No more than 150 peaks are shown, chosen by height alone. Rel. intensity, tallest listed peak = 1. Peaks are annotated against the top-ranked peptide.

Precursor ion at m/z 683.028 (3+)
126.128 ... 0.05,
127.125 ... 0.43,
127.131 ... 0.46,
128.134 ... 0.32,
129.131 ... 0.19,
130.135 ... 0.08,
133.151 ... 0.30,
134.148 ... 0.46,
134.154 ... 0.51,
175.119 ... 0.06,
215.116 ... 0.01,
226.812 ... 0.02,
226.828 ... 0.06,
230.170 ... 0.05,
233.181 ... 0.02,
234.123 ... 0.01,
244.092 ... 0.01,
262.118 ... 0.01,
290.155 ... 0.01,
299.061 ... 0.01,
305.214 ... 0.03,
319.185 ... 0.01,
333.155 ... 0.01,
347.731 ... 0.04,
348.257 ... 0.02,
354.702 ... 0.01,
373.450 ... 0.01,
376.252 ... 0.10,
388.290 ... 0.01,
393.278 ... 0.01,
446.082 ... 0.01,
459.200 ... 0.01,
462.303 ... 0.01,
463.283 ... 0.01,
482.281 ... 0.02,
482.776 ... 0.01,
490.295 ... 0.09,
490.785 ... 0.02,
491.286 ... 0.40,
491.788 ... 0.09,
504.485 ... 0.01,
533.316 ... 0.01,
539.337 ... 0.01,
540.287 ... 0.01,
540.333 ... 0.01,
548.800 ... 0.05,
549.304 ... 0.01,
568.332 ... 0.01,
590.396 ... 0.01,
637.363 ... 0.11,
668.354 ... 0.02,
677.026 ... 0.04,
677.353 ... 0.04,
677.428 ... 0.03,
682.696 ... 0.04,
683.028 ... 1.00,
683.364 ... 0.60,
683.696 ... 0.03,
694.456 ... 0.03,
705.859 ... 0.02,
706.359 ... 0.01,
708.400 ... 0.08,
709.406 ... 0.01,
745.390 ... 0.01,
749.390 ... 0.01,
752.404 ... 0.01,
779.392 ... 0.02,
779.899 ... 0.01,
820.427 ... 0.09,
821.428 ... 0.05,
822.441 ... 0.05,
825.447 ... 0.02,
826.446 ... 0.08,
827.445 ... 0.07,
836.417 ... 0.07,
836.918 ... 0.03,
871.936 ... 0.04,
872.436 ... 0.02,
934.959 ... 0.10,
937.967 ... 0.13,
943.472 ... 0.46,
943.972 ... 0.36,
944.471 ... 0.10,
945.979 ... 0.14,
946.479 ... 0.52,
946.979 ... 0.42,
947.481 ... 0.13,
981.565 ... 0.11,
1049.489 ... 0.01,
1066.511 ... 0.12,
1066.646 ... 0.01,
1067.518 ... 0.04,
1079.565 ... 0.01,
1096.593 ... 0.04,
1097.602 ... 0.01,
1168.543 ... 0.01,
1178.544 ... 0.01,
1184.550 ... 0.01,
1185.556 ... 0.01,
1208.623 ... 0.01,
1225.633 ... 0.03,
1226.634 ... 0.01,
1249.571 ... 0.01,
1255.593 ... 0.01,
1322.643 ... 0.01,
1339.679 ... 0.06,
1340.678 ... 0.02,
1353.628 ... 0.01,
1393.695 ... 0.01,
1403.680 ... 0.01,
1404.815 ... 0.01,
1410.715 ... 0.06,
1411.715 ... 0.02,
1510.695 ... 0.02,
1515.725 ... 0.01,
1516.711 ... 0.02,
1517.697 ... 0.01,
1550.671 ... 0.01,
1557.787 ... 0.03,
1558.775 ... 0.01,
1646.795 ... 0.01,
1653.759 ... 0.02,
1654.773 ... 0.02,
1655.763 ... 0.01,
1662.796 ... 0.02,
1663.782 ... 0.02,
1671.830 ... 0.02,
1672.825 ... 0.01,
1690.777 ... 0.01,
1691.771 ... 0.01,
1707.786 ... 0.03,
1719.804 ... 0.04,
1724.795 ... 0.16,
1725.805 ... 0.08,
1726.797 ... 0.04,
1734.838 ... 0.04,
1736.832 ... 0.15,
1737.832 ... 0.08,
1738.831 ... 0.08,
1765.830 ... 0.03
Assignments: 175.119: y1 +R, 694.456: y3 +SK[TMTpro], 347.731: y3²⁺, 981.565: y6 +GTE, 491.286: y6²⁺, 1096.593: y7 +D, 548.800: y7²⁺, 1225.633: y8 +E, 1339.679: y9 +N, 1410.715: y10 +A, 705.859: y10²⁺, 1557.787: y11 +F, 779.392: y11²⁺, 1671.830: y12 +N, 836.417: y12²⁺, 376.252: b1 +[TMTpro]-A, 490.295: b2 +N, 637.363: b3 +F, 708.400: b4 +A, 1066.511: b7 +NED, 1353.628: b10 +GTE, 590.396: y2-NH3, 677.428: y3-NH3, 482.281: y6-H2O²⁺, 482.776: y6-NH3²⁺, 1079.565: y7-NH3, 540.287: y7-NH3²⁺, 1322.643: y9-NH3, 1393.695: y10-NH3, 1049.489: b7-NH3, 348.257: a1, 462.303: a2, 677.026: parent-H2O³⁺, 683.028: parent³⁺, 333.155: NFA internal, 305.214: tag ion, 126.128: reporter, 127.125: reporter, 127.131: reporter, 128.134: reporter, 129.131: reporter, 130.135: reporter, 133.151: reporter, 134.148: reporter, 134.154: reporter, 491.788: y6²⁺ 13C, 549.304: y7²⁺ 13C, 683.364: parent³⁺ 13C, 683.696: parent³⁺ 13C2, 706.359: y10²⁺ 13C, 709.406: b4 13C, 779.899: y11²⁺ 13C, 836.918: y12²⁺ 13C, 1067.518: b7 13C, 1097.602: y7 13C, 1226.634: y8 13C, 1340.678: y9 13C, 1411.715: y10 13C, 1672.825: y12 13C
Top candidate: [TMTpro]-ANFANEDGTESK[TMTpro]R, probability 0.99
Modified residues: a TMTpro tag on the N-terminus and a TMTpro tag on K12
Chemical formula: C74[13C]14H141N21[15N]4O30
Bond coverage: 9 of 12
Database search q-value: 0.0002
From protein: EcxA zinc-binding domain-containing protein (Bd3137, Q6MIL8)
Residues: 1016-1028
Protein's organism: Bdellovibrio bacteriovorus

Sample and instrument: The analysed material came from Bdellovibrio bacteriovorus HD100. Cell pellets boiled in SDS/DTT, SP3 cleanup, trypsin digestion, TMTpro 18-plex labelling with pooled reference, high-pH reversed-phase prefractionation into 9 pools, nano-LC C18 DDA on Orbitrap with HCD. Sample conditions: strain: HD100 and K-12 MG1655; material: cell pellet; genotype: wild type; medium: Ca/HEPES buffer. The proteins were cleaved with trypsin. The peptides were measured on Orbitrap Fusion Lumos.